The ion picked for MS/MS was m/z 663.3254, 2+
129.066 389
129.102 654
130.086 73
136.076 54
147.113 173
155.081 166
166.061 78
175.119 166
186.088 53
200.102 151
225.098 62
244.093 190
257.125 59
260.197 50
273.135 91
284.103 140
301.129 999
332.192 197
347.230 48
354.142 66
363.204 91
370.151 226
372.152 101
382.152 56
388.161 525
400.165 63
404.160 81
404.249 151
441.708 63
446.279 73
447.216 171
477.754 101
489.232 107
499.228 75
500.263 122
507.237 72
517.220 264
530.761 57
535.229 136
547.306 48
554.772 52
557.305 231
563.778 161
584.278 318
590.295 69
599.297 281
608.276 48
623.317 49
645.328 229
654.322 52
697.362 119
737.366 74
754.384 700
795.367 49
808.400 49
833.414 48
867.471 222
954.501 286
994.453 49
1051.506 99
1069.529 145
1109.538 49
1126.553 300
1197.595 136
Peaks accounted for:
147.113 → y1 +K
332.192 → y3 +GQ
447.216 → y4 +N[Deamidated]
584.278 → y5 +H
697.362 → y6 +L
754.384 → y7 +G
867.471 → y8 +L
954.501 → y9 +S
477.754 → y9++
1069.529 → y10 +D
1126.553 → y11 +G
563.778 → y11++
1197.595 → y12 +A
599.297 → y12++
129.066 → b2 +GA
200.102 → b3 +A
257.125 → b4 +G
372.152 → b5 +D
994.453 → b11
129.102 → y1-H2O
130.086 → y1-NH3
1051.506 → y10-H2O
554.772 → y11-H2O++
590.295 → y12-H2O++
354.142 → b5-H2O
654.322 → precursor-H2O++
186.088 → internal GQ
244.093 → internal AGD
Ranking: {"GAAGDSLGLHN[Deamidated]GQK": "99%"}
Formula: C54H88N18O21
Precursor error: -0.7 ppm
Share of listed intensity explained: 52%
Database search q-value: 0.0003
Order taken from the database: G1-A2, G12-Q13

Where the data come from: In terms of species, the sample is from Dicentrarchus labrax. The sample: material: blood serum. Enzyme: trypsin. The experiment used Orbitrap Exploris 480 as its mass spectrometer.